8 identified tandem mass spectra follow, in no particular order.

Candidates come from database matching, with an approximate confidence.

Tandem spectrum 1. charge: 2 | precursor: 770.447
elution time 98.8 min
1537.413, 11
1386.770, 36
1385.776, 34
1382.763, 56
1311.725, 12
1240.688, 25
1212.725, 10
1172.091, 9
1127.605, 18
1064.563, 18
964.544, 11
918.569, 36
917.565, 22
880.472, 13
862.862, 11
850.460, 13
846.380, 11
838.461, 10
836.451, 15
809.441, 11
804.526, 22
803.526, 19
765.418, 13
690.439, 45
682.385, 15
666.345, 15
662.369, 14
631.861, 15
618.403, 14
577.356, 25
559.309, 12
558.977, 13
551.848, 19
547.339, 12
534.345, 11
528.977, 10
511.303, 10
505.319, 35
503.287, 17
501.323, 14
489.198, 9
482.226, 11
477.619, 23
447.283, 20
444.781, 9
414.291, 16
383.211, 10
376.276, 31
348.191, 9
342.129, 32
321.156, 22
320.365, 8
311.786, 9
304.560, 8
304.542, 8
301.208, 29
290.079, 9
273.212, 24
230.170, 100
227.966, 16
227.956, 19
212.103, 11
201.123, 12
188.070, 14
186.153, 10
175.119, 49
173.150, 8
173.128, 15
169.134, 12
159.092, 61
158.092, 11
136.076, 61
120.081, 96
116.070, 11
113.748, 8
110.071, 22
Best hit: [TMT6plex]-ALYLLNWVYR
Conf.: 0.99
Modifications: a TMT 6/10/11-plex tag on the N-terminus | Elemental formula: C73[13C]4H115N16[15N]O16 | Backbone bonds with an ion: 7 of 9 | Protein's organism: Drosophila melanogaster | Measured neutral mass: 1538.879 Da
Peak identities: 136.076 -> imm. Y, 158.092 -> y1-NH3, 159.092 -> imm. W, 175.119 -> y1, 230.170 -> cleaved tag, 273.212 -> a1, 301.208 -> b1, 321.156 -> y2-NH3, 414.291 -> b2, 577.356 -> b3, 690.439 -> b4, 803.526 -> b5, 850.460 -> y6, 917.565 -> b6

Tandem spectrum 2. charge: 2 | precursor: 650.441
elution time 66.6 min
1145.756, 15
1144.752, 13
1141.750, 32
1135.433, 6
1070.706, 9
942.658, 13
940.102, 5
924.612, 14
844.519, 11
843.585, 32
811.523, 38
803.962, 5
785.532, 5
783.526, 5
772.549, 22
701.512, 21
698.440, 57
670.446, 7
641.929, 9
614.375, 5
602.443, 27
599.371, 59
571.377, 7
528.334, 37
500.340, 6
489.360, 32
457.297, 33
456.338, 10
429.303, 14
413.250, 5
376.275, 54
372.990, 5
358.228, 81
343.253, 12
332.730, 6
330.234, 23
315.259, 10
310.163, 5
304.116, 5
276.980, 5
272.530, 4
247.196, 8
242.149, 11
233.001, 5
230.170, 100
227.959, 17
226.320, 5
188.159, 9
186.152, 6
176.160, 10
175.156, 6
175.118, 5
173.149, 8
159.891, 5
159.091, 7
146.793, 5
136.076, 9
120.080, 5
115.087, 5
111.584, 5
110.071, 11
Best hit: [TMT6plex]-QVAAVLLK[TMT6plex]
Conf.: 0.99
Modifications: a TMT 6/10/11-plex tag on the N-terminus and a TMT 6/10/11-plex tag on K8 | Elemental formula: C55[13C]8H112N12[15N]2O14 | Backbone bonds with an ion: 7 of 7 | Measured neutral mass: 1298.867 Da
Peak identities: 230.170 -> cleaved tag, 242.149 -> internal VAA, 330.234 -> a1, 358.228 -> b1, 376.275 -> y1, 429.303 -> a2, 457.297 -> b2, 489.360 -> y2, 500.340 -> a3, 528.334 -> b3, 571.377 -> a4, 599.371 -> b4, 602.443 -> y3, 641.929 -> precursor-NH3²⁺, 670.446 -> a5, 698.440 -> b5, 701.512 -> y4, 772.549 -> y5, 783.526 -> a6, 811.523 -> b6, 843.585 -> y6, 924.612 -> b7, 942.658 -> y7

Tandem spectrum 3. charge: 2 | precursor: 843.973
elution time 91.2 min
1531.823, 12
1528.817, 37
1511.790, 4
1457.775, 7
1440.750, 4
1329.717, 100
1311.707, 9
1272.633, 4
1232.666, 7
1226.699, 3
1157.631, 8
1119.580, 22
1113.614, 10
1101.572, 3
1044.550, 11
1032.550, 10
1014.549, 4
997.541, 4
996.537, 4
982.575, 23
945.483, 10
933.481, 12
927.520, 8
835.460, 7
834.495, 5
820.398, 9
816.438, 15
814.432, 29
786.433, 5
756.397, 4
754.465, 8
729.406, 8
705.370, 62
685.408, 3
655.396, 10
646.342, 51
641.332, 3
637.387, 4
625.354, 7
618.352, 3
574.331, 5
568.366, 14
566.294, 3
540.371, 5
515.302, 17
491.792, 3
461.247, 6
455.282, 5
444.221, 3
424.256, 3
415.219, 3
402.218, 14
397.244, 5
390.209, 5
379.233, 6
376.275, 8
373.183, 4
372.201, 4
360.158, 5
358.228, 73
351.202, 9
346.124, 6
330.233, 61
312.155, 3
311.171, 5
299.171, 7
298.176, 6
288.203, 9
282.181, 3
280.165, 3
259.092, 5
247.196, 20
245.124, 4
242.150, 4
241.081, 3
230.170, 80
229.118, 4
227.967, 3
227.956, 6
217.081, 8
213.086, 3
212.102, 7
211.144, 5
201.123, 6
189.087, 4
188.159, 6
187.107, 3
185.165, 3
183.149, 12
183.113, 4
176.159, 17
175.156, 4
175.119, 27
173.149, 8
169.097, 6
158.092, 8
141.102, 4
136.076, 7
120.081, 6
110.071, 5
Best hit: [TMT6plex]-QPISVLDMLAGASR
Conf.: 0.99
Modifications: a TMT 6/10/11-plex tag on the N-terminus | Elemental formula: C70[13C]4H128N19[15N]O22S | Backbone bonds with an ion: 11 of 13 | Protein's organism: Drosophila melanogaster | Measured neutral mass: 1685.931 Da
Peak identities: 158.092 -> y1-NH3, 169.097 -> internal SV-H2O, 175.119 -> y1, 183.113 -> internal IS-H2O, 183.149 -> internal PI-CO, 187.107 -> internal SV, 201.123 -> internal IS, 211.144 -> internal PI, 229.118 -> internal LD, 230.170 -> cleaved tag, 242.150 -> internal LAG, 245.124 -> y2-NH3, 280.165 -> internal PIS-H2O, 298.176 -> internal PIS, 330.233 -> a1, 358.228 -> b1, 360.158 -> internal LDM, 372.201 -> y4-H2O, 373.183 -> y4-NH3, 390.209 -> y4, 397.244 -> internal PISV, 415.219 -> internal SVLD, 444.221 -> y5-NH3, 455.282 -> b2, 461.247 -> y5, 540.371 -> a3, 568.366 -> b3, 574.331 -> y6, 625.354 -> internal PISVLD, 637.387 -> b4-H2O, 655.396 -> b4, 705.370 -> y7, 754.465 -> b5, 820.398 -> y8, 835.460 -> precursor-NH3²⁺, 933.481 -> y9, 982.575 -> b7, 1032.550 -> y10, 1101.572 -> y11-H2O, 1113.614 -> b8, 1119.580 -> y11, 1226.699 -> b9, 1232.666 -> y12, 1311.707 -> y13-H2O, 1329.717 -> y13

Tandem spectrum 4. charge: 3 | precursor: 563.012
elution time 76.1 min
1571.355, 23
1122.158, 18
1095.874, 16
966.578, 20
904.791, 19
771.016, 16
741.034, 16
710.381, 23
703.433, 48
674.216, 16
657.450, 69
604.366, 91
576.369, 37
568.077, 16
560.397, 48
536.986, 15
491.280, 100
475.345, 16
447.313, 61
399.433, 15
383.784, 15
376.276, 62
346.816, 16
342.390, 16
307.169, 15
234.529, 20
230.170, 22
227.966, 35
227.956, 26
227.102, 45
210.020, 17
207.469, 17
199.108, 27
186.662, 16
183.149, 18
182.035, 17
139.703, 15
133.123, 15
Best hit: [TMT6plex]-FNIVPETPLAK[TMT6plex]
Conf.: 0.99
Modifications: a TMT 6/10/11-plex tag on the N-terminus and a TMT 6/10/11-plex tag on K11 | Elemental formula: C74[13C]8H133N15[15N]2O20 | Backbone bonds with an ion: 7 of 10 | Protein's organism: Drosophila melanogaster | Measured neutral mass: 1686.014 Da
Peak identities: 199.108 -> internal TP, 227.102 -> internal PE, 230.170 -> cleaved tag, 376.276 -> y1, 447.313 -> y2, 491.280 -> b2, 560.397 -> y3, 576.369 -> a3, 604.366 -> b3, 657.450 -> y4, 703.433 -> b4, 966.578 -> y7-H2O

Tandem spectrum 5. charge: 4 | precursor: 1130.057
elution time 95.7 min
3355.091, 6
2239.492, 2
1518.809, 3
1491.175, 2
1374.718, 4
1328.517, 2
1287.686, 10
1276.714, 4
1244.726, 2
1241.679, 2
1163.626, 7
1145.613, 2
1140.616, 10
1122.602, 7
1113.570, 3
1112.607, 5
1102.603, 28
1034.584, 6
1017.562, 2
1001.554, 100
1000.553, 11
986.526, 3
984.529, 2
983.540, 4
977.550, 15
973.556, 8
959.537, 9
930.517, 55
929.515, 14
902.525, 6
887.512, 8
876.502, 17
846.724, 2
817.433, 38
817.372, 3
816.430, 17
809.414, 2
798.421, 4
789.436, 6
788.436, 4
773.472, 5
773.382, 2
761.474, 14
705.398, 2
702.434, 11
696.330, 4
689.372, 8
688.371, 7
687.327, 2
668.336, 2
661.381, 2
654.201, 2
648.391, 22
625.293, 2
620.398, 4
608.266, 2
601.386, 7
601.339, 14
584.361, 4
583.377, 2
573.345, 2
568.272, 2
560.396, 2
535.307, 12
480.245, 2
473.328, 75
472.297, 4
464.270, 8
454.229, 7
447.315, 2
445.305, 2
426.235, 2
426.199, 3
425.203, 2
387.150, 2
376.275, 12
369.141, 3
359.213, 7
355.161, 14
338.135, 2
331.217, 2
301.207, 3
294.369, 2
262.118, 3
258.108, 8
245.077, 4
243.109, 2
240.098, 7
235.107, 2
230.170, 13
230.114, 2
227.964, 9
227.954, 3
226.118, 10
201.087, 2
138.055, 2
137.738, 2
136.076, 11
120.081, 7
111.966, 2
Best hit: [TMT6plex]-AYAIIDTYFSNGDDEAEQELAPQEVNGALEFNATQPK[TMT6plex]
Conf.: 0.99
Modifications: a TMT 6/10/11-plex tag on the N-terminus and a TMT 6/10/11-plex tag on K37 | Elemental formula: C194[13C]8H304N46[15N]2O69 | Backbone bonds with an ion: 21 of 36 | Protein's organism: Drosophila melanogaster | Measured neutral mass: 4516.199 Da
Peak identities: 120.081 -> imm. F, 136.076 -> imm. Y, 230.170 -> cleaved tag, 243.109 -> internal NGA, 301.207 -> b1, 355.161 -> internal PQE, 369.141 -> internal EQE-H2O, 376.275 -> y1, 387.150 -> internal EQE, 426.199 -> internal APQE, 454.229 -> internal PQEV, 464.270 -> b2, 473.328 -> y2, 535.307 -> b3, 568.272 -> internal PQEVN, 583.377 -> y3-H2O, 584.361 -> y3-NH3, 601.386 -> y3, 620.398 -> a4, 625.293 -> internal PQEVNG, 648.391 -> b4, 702.434 -> y4, 761.474 -> b5, 773.472 -> y5, 876.502 -> b6, 887.512 -> y6, 959.537 -> b7-H2O, 977.550 -> b7, 986.526 -> y16²⁺, 1017.562 -> y7-NH3, 1034.584 -> y7, 1122.602 -> b8-H2O, 1140.616 -> b8, 1145.613 -> y8-H2O, 1163.626 -> y8, 1276.714 -> y9, 1287.686 -> b9, 1374.718 -> b10, 1518.809 -> y12

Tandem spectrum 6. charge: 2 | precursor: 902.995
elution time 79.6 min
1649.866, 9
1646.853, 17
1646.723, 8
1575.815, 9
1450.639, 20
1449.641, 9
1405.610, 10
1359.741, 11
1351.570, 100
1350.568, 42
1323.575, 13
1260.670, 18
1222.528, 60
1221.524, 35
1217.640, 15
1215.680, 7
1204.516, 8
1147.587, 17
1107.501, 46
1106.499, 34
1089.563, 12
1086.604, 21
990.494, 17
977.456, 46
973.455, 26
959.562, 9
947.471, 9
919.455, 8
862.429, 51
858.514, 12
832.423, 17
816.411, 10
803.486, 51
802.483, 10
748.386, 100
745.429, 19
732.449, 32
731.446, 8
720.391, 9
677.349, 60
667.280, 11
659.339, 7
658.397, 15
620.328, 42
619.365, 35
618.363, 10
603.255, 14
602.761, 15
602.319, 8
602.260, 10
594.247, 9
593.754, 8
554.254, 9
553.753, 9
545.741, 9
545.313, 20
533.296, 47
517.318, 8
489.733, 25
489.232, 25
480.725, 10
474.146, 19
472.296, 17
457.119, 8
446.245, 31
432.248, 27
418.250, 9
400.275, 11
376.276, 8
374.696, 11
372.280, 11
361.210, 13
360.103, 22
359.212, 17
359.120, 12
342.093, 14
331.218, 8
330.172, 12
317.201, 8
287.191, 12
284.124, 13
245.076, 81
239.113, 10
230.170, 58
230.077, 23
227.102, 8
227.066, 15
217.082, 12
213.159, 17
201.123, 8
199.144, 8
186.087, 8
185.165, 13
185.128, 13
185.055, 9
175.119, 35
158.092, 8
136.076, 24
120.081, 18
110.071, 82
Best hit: [TMT6plex]-SEVLSLTQQMIGNR
Conf.: 0.90
Modifications: a TMT 6/10/11-plex tag on the N-terminus | Elemental formula: C73[13C]4H134N21[15N]O25S | Backbone bonds with an ion: 9 of 13 | Protein's organism: Drosophila melanogaster | Measured neutral mass: 1803.975 Da
Peak identities: 158.092 -> y1-NH3, 175.119 -> y1, 230.170 -> cleaved tag, 317.201 -> b1, 418.250 -> a2, 446.245 -> b2, 517.318 -> a3, 545.313 -> b3, 658.397 -> b4, 745.429 -> b5, 858.514 -> b6, 947.471 -> y8, 959.562 -> b7, 1147.587 -> y10, 1215.680 -> b9, 1260.670 -> y11, 1359.741 -> y12

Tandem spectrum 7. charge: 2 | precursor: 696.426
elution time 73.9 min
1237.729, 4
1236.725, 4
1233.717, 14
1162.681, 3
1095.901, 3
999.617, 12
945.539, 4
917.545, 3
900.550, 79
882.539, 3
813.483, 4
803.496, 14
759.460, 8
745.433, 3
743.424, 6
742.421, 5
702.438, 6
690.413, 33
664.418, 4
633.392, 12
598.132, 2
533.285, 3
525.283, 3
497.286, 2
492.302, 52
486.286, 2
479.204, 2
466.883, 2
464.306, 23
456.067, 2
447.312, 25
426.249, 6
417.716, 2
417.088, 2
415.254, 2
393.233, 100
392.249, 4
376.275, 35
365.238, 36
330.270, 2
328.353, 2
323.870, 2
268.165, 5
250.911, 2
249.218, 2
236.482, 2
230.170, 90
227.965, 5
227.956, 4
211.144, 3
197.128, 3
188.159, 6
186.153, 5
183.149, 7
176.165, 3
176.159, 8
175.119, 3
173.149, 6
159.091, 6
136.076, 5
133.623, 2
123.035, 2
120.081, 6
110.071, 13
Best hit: [TMT6plex]-YVPLGWAK[TMT6plex]
Conf.: 0.99
Modifications: a TMT 6/10/11-plex tag on the N-terminus and a TMT 6/10/11-plex tag on K8 | Elemental formula: C63[13C]8H108N12[15N]2O14 | Backbone bonds with an ion: 7 of 7 | Protein's organism: Drosophila melanogaster | Measured neutral mass: 1390.837 Da
Peak identities: 136.076 -> imm. Y, 159.091 -> imm. W, 183.149 -> internal PL-CO, 197.128 -> internal VP, 211.144 -> internal PL, 230.170 -> cleaved tag, 268.165 -> internal PLG, 365.238 -> a1, 376.275 -> y1, 393.233 -> b1, 447.312 -> y2, 464.306 -> a2, 492.302 -> b2, 525.283 -> internal PLGWA, 633.392 -> y3, 690.413 -> y4, 702.438 -> b4, 759.460 -> b5, 803.496 -> y5, 900.550 -> y6, 917.545 -> a6, 945.539 -> b6, 999.617 -> y7

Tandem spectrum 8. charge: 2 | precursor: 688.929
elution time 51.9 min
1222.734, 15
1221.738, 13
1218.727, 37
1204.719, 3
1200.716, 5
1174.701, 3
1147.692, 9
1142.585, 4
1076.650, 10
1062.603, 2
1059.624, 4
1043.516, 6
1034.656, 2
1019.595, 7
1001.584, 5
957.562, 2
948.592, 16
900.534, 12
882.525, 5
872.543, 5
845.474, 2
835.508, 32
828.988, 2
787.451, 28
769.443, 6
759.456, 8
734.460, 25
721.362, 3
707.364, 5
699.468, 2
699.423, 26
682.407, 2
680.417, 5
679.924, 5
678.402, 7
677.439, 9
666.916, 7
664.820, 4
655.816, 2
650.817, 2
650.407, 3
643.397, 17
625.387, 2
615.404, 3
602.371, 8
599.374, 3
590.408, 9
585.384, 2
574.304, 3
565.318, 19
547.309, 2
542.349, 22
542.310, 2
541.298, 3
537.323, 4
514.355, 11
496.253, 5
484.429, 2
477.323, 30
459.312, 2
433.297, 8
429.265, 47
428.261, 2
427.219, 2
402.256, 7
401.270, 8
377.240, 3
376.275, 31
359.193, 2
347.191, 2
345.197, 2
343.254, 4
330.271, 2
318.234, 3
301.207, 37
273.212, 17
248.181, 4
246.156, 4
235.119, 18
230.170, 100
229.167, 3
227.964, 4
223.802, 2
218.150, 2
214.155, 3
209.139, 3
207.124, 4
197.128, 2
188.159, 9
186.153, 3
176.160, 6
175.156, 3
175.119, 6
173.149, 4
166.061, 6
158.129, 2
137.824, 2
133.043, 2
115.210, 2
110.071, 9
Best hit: [TMT6plex]-AQLTGSITK[TMT6plex]
Conf.: 0.99
Modifications: a TMT 6/10/11-plex tag on the N-terminus and a TMT 6/10/11-plex tag on K9 | Elemental formula: C55[13C]8H111N13[15N]2O18 | Backbone bonds with an ion: 8 of 8 | Measured neutral mass: 1375.843 Da
Peak identities: 230.170 -> cleaved tag, 273.212 -> a1, 301.207 -> b1, 359.193 -> internal LTGS, 376.275 -> y1, 401.270 -> a2, 429.265 -> b2, 459.312 -> y2-H2O, 477.323 -> y2, 514.355 -> a3, 542.349 -> b3, 590.408 -> y3, 615.404 -> a4, 625.387 -> b4-H2O, 643.397 -> b4, 677.439 -> y4, 679.924 -> precursor-H2O²⁺, 680.417 -> precursor-NH3²⁺, 682.407 -> b5-H2O, 734.460 -> y5, 759.456 -> a6, 769.443 -> b6-H2O, 787.451 -> b6, 835.508 -> y6, 872.543 -> a7, 882.525 -> b7-H2O, 900.534 -> b7, 948.592 -> y7, 1001.584 -> b8, 1059.624 -> y8-NH3, 1076.650 -> y8

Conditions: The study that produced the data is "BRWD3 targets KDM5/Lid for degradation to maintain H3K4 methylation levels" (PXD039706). The sample was prepared from Drosophila melanogaster. Conditions of this sample: material: embryos; time: 18-24 h after egg laying; extract: anti-HA immunoprecipitation; mixed conditions: BRWD3-HA IP and Oregon-R control IP, 3 replicates each. Peptides were generated by digestion with trypsin. Fragmentation: HCD; instrument: Orbitrap Fusion.